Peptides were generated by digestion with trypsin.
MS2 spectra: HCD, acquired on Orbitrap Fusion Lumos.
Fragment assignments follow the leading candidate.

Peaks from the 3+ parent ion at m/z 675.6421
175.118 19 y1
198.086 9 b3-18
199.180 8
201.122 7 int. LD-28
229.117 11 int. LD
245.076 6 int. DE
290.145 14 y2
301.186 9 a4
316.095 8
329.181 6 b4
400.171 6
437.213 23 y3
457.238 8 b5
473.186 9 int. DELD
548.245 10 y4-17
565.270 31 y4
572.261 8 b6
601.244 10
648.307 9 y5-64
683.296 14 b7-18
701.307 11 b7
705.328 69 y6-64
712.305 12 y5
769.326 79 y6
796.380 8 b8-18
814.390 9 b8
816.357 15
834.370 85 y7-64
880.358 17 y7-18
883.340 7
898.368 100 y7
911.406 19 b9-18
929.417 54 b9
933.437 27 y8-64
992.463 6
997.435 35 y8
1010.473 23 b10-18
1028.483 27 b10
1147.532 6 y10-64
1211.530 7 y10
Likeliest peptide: GTGLQDELDVVEGM[+15.9949]QFDR
Match confidence: confident
Modifications: oxidation on M14
Calculated mass: 2023.9157 Da
Backbone bonds with an ion: 14 of 17
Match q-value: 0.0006